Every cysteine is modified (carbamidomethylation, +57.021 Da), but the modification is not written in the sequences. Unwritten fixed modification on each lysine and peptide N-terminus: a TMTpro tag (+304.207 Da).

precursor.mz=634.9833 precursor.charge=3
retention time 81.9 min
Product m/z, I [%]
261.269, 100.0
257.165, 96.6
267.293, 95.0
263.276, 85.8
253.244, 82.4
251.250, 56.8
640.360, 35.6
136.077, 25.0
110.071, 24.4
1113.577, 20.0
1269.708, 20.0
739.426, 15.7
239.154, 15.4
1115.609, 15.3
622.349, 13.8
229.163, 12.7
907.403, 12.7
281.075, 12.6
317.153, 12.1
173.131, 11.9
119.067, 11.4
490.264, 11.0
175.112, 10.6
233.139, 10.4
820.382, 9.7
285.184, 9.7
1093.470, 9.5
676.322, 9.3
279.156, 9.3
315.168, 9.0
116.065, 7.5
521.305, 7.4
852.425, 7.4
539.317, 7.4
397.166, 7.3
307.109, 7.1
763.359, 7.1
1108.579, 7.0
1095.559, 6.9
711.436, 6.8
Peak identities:
640.360 b3
739.426 b4
622.349 b3-H2O
907.403 y9
490.264 y4
820.382 y8
1093.470 y11
676.322 y6
521.305 b2-H2O
539.317 b2
763.359 y7
711.436 a4
Sequence: FSTVAGESGSADTVRD, 0.90
PTMs: only the fixed ones; Calculated mass: 1901.9291 Da; Matched intensity: 16%; Bond coverage: 9 of 15; Observed mass: 1901.928 Da; Order not shown by the fragments: F1-S2, G6-E7, A11-D12, T13-D16

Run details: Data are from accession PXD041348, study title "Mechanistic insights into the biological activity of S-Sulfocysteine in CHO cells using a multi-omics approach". The sample was sourced from Cricetulus griseus. Recorded for this sample: run type: fraction series; strain: CHO-K1 GS; material: cells; extract: tryptic peptides, high pH reversed-phase fraction; fraction: fraction 2. The peptides come from proteins digested with trypsin. Spectrometer: timsTOF Pro.